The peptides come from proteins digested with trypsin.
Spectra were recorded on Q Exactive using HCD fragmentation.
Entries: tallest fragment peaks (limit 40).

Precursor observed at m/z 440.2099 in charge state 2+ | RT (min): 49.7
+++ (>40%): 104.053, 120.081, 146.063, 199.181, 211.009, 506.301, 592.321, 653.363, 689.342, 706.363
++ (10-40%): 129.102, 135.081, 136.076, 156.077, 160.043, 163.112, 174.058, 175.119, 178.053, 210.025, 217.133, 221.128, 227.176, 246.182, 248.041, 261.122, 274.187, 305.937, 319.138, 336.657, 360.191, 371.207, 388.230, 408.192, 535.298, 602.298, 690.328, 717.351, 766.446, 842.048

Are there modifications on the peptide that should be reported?
Yes. Reportable: acetylation on the N-terminus.

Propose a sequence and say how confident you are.
1) (ac)-MNGFNVR [0.99]

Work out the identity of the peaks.
mz,ion
104.053,immonium M
120.081,immonium F
146.063,a1
174.058,b1
175.119,y1
274.187,y2
319.138,NGF internal
371.207,y3-NH3
388.230,y3
535.298,y4
592.321,y5
689.342,y6-NH3
706.363,y6

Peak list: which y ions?
y1, y2, y3, y4, y5 and y6.